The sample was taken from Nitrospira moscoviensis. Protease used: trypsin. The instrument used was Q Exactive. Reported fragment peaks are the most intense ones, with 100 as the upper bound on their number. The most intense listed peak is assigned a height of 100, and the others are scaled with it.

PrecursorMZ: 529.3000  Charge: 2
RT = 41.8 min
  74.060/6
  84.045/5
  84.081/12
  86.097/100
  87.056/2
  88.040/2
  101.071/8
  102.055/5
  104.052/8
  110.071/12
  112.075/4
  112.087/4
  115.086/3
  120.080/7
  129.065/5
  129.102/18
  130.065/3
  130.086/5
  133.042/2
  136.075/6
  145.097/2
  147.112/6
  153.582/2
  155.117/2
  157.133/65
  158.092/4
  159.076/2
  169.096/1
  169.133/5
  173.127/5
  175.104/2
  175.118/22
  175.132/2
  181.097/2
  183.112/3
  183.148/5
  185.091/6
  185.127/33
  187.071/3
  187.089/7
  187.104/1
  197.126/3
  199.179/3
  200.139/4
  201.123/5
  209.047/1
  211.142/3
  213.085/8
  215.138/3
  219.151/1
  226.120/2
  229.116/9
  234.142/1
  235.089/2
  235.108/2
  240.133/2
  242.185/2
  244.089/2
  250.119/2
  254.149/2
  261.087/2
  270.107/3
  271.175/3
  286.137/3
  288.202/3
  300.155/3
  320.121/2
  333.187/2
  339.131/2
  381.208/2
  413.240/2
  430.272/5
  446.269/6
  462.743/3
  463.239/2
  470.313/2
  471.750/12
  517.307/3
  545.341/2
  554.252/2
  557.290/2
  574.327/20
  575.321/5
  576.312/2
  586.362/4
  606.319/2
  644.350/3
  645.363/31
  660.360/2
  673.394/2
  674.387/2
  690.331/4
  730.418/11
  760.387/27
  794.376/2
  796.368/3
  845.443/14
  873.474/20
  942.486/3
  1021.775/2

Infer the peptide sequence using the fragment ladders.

Neutral precursor mass: 1056.585 Da, from m/z 529.3000 at charge 2+.

The y series goes from the C-terminus, and its starting value is water plus a proton (19.018):
y1 175.118: +156.100 = R
y2 288.202: +113.084 = L/I
y4 446.269: +158.067 = possibly A + S, or G + T
y5 517.307: +71.038 = A
y6 574.327: +57.020 = G
y7 645.363: +71.036 = A
y8 760.387: +115.024 = D
y9 873.474: +113.087 = L/I
Delta (MH+ - last y): 184.12 = possibly A + L/I

b ladder (N-terminus first), start = proton (1.007):
b2 185.127: +184.120 = possibly A + L/I
b4 413.240: +228.113 = possibly D + L/I, or E + V, or M + P

Sequence with mass gaps: <184.120>LDAGA<158.067>LR. Read L as L or I.

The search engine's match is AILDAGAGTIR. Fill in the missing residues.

The gap of 184.120 is AI, calculated 184.121.
The gap of 158.067 is GT, calculated 158.069.
The peptide's calculated mass is 1056.593 Da.

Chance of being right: 0.99
Peaks accounted for: 74.06 imm T, 86.10 imm L/I, 88.04 imm D, 101.07 int. AG-CO, 112.09 imm R-NH3, 129.07 int. AG, 157.13 a2, 158.09 y1-NH3, 159.08 int. GT, 175.12 y1, 185.13 b2, 187.07 int. DA, 197.13 int. TI-H2O, 201.12 int. LD-CO, 215.14 int. TI, 229.12 int. LD, 271.18 y2-NH3, 288.20 y2, 300.16 int. LDA, 413.24 b4, 446.27 y4, 517.31 y5, 574.33 y6, 645.36 y7, 760.39 y8, 873.47 y9
Probably mixed in: LPDGSGVAALR, charge 2, m/z 528.29; its peaks: 211.14 b2, 430.27 y4, 586.36 y6, 673.39 y7, 730.42 y8, 845.44 y9